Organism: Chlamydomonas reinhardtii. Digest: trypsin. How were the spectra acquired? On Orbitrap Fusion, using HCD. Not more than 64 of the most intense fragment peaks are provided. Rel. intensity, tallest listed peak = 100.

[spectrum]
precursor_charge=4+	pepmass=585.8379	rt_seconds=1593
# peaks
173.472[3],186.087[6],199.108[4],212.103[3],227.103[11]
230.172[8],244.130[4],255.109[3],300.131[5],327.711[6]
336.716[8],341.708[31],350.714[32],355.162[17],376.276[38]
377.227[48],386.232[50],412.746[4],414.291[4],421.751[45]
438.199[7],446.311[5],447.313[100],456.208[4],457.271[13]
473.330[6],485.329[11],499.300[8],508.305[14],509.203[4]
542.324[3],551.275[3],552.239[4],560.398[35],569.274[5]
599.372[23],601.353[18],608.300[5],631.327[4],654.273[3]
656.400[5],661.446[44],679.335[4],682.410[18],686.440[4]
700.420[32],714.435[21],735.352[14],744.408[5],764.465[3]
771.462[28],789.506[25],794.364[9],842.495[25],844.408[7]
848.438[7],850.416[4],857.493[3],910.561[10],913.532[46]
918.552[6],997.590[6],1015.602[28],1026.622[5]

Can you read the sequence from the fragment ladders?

At charge 4+, a precursor m/z of 585.8379 gives a neutral mass of 2339.322 Da.

y ladder as read from the C-terminus, with water plus a proton (19.018) as the base:
y1 376.276: +357.258 = K(+229.16)
y2 447.313: +71.037 = A
y3 560.398: +113.085 = L/I
y4 661.446: +101.048 = T
y5 789.506: +128.060 = Q
y6 918.552: +129.046 = E
y7 1015.602: +97.050 = P
Step from the final y ion to the whole peptide (MH+): 1324.73 = a gap that this step does not resolve

b ions: N-terminus first, starting mass one proton (1.007):
b2 414.291: +413.284 = a gap that may be A + L/I, after taking off the terminal +229.16 (this step gives no order)
b3 485.329: +71.038 = A
b4 599.372: +114.043 = N
b5 700.420: +101.048 = T
b6 771.462: +71.042 = A
b7 842.495: +71.033 = A
b8 913.532: +71.037 = A
b9 1026.622: +113.090 = L/I

Joining the ladders at b 1026.622 and y 1015.602: 299.11 = a gap that this step does not resolve

That gives <gap 413.284>ANTAAAL<gap 299.11>PEQTLAK[TMT6plex]; these steps do not settle the rest. Mass does not tell L from I, so L stands for either.

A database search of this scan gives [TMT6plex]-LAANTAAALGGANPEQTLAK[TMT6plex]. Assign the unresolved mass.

- [TMT6plex]-LA: calculated 413.284, observed 413.284
- GGAN: calculated 299.123, observed 299.11
Calculated mass 2339.321 Da; observed 2339.322 Da.

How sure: confident
Annotation:
m/z 186.087: int. AN
m/z 199.108: int. PE-CO
m/z 212.103: int. NP
m/z 227.103: int. PE
m/z 230.172: cleaved tag
m/z 244.130: int. TAA
m/z 300.131: int. GGAN
m/z 355.162: int. PEQ
m/z 376.276: y1
m/z 414.291: b2
m/z 447.313: y2
m/z 456.208: int. PEQT
m/z 485.329: b3
m/z 499.300: y7-H2O 2+
m/z 508.305: y7 2+
m/z 560.398: y3
m/z 599.372: b4
m/z 661.446: y4
m/z 682.410: b5-H2O
m/z 700.420: b5
m/z 771.462: b6
m/z 789.506: y5
m/z 842.495: b7
m/z 913.532: b8
m/z 918.552: y6
m/z 997.590: y7-H2O
m/z 1015.602: y7
m/z 1026.622: b9